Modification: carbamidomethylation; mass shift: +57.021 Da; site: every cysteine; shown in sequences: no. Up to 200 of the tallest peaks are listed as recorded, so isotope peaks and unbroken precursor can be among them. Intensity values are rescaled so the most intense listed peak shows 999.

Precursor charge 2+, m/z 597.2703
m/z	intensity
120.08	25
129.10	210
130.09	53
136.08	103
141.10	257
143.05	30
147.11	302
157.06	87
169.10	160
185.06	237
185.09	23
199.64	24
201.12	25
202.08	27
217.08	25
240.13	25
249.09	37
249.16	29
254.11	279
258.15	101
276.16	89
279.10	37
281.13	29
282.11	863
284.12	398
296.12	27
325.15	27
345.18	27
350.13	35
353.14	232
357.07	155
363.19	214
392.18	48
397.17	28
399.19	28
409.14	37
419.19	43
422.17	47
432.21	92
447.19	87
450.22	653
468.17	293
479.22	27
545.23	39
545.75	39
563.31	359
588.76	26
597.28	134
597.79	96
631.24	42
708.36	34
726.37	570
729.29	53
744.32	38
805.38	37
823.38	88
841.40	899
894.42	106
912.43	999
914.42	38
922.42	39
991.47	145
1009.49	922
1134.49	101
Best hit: SN(-nh3)PADYLSSEK
Reliability: medium, 75%
Neutral mass: 1192.526 Da
Peak identities: y1-H2O = 129.10 | y1-NH3 = 130.09 | Y immonium = 136.08 | int. PA-CO = 141.10 | y1 = 147.11 | a2 = 157.06 | int. PA = 169.10 | b2 = 185.06 | int. LS = 201.12 | int. SE = 217.08 | a3 = 254.11 | y2-H2O = 258.15 | y2 = 276.16 | int. DY = 279.10 | b3 = 282.11 | int. PAD = 284.12 | a4 = 325.15 | y3-H2O = 345.18 | int. ADY = 350.13 | b4 = 353.14 | y3 = 363.19 | int. DYL = 392.18 | y4-H2O = 432.21 | int. PADY = 447.19 | y4 = 450.22 | b5 = 468.17 | int. DYLS = 479.22 | y5 = 563.31 | precursor-NH3^2 = 588.76 | b6 = 631.24 | y6-H2O = 708.36 | y6 = 726.37 | b7 = 744.32 | y7-H2O = 823.38 | y7 = 841.40 | y8-H2O = 894.42 | y8 = 912.43 | y9-H2O = 991.47 | y9 = 1009.49

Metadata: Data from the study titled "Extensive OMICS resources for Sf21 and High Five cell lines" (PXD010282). The study's record names Spodoptera frugiperda and Trichoplusia ni. Recorded for this sample: strain: High Five; material: cells; extract: tryptic peptides, high pH reversed-phase prefractionated; method: MaxQuant Andromeda peak list, HCD FTMS. The protease here was trypsin. Note that fragments of known charge are reported as if singly charged.